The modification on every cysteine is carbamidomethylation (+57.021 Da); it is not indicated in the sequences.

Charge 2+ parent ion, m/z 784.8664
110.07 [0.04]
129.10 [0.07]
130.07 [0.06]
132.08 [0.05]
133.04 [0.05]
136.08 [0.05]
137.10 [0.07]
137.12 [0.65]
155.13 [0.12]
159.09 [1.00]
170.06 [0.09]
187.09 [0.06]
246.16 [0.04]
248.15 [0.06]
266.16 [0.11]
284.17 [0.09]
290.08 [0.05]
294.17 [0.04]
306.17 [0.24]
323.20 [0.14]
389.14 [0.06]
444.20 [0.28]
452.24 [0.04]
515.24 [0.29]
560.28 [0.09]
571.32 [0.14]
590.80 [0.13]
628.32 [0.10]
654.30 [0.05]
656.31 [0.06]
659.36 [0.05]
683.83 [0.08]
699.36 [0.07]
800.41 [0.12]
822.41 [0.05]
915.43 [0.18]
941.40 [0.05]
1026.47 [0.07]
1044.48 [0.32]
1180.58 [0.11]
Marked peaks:
155.13: y1
284.17: y2
444.20: y3
515.24: y4
628.32: y5
699.36: y6
800.41: y7
915.43: y8
1044.48: y9
1180.58: y10
590.80: y10++
683.83: y11++
389.14: b3
654.30: b5
137.12: y1-H2O
266.16: y2-H2O
1026.47: y9-H2O
290.08: CE internal
323.20: WK[Label:13C(6)15N(2)] internal
452.24: WK[Label:13C(6)15N(2)]E internal
133.04: immonium C(cam)
159.09: immonium W
Candidate peptides:
- SDWK[Label:13C(6)15N(2)]EDTALACEK[Label:13C(6)15N(2)] - 0.99
Modifications: a heavy SILAC label on K4 and a heavy SILAC label on K13; Formula: C53[13C]12H101N13[15N]4O25S; Error: +1.5 ppm; Intensity explained: 76%; Backbone bonds with an ion: 11 of 12; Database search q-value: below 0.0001; Source protein: TATA box-binding protein-associated factor RNA polymerase I subunit A (TAF1A, Q15573); Organism: Homo sapiens

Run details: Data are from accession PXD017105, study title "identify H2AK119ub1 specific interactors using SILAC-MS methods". The sample was prepared from Homo sapiens. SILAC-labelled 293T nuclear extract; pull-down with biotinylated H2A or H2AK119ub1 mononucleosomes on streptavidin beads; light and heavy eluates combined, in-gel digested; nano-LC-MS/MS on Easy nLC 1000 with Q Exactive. Sample conditions: strain: HEK293T; material: nuclear extract pull-down; extract: mononucleosome pull-down, in-gel digest; bait: H2AK119ub1 mononucleosome and unmodified H2A mononucleosome mixed. Proteolysis: trypsin. Measured on Q Exactive (HCD).